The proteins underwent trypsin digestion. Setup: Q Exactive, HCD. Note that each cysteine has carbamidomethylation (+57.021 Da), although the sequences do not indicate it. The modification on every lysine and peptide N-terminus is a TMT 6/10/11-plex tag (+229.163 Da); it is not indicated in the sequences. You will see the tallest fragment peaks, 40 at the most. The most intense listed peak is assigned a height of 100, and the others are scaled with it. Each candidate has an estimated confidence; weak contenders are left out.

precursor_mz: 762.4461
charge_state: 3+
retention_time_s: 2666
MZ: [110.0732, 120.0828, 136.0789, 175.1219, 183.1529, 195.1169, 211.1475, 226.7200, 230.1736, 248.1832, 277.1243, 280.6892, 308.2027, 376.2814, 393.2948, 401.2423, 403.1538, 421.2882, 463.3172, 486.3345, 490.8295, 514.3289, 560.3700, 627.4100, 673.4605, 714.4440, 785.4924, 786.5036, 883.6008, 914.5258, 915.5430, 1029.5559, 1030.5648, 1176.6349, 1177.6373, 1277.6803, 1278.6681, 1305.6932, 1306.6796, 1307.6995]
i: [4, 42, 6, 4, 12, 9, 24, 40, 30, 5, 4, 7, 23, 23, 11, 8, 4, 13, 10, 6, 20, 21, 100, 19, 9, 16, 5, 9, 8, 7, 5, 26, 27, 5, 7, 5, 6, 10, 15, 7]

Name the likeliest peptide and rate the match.
GNLLSAEDFEPPLIPSK (0.99)

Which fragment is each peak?
mz,ion
560.3700,y3+
120.0828,imm. F
230.1736,intact tag
1030.5648,b8+ M+1
1029.5559,b8+
211.1475,PL internal
376.2814,y1+
308.2027,PPL internal
514.3289,b3+
490.8295,y7++
627.4100,b4+
714.4440,b5+
1306.6796,b10+ M+1
421.2882,PPLI internal
183.1529,PL-CO internal
1305.6932,b10+
463.3172,y2+
195.1169,PP internal
673.4605,y4+
401.2423,b2+
883.6008,y6+
1307.6995,b10+ M+2
914.5258,b7+
280.6892,y3++
486.3345,a3+
1278.6681,a10+ M+1
915.5430,b7+ M+1
785.4924,b6+
1277.6803,a10+
1176.6349,b9+
403.1538,SAED internal
277.1243,FE internal

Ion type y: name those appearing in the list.
y1, y2, y3, y4, y6 and y7.